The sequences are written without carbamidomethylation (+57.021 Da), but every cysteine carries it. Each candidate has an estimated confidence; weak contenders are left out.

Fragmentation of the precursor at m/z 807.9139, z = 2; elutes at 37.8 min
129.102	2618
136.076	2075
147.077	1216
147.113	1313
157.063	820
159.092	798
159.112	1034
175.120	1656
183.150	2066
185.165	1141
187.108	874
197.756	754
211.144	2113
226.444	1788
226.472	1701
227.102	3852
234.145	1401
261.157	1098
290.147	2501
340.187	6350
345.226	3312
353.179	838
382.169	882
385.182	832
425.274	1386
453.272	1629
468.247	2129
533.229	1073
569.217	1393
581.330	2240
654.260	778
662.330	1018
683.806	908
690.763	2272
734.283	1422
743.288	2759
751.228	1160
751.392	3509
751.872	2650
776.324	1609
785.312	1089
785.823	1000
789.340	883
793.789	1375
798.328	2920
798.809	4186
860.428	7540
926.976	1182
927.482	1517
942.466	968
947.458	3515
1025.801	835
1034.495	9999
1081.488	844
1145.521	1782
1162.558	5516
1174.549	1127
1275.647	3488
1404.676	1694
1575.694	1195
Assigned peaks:
- y1, 175.120
- y3, 345.226
- y6, 662.330
- y8, 860.428
- y9, 947.458
- y10, 1034.495
- y11, 1162.558
- y12, 1275.647
- y13, 1404.676
- b2, 211.144
- b3, 340.187
- b4, 453.272
- b5, 581.330
- y11-NH3, 1145.521
- a2, 183.150
- a4, 425.274
- internal PE, 227.102
- internal PELQ, 468.247
First choice: LPELQSSPTAMDGLR 0.99
Chemical formula: C68H115N19O24S
Monoisotopic mass: 1613.8083 Da
Error: +3.1 ppm
Matched intensity: 50%
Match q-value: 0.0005

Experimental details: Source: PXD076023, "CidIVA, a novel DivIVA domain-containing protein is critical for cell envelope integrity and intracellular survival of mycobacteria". Sample details: organism: Mycobacterium smegmatis; material: cell lysate immunoprecipitate; treatment: anti-FLAG pull-down; time: 12 h growth. Digest: trypsin. Acquired on orbitrap with HCD.